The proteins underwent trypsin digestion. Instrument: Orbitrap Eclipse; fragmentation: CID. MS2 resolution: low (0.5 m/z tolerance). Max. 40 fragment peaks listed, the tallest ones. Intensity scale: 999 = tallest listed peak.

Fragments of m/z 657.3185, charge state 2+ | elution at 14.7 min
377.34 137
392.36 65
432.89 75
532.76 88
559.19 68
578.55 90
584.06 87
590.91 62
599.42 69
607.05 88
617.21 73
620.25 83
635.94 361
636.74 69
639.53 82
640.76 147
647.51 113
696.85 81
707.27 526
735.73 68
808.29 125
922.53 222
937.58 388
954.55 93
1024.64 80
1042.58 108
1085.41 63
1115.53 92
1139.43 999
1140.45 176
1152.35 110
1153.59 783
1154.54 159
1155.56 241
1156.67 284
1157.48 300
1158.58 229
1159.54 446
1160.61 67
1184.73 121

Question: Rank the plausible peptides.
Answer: (+304.21)-SWETESDR, high, 99%

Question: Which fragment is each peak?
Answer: 377.34 y3, 392.36 b1, 578.55 b2, 607.05 y5, 707.27 b3, 808.29 b4, 922.53 y7, 937.58 b5, 1024.64 b6, 1139.43 b7, 1140.45 b7 M+1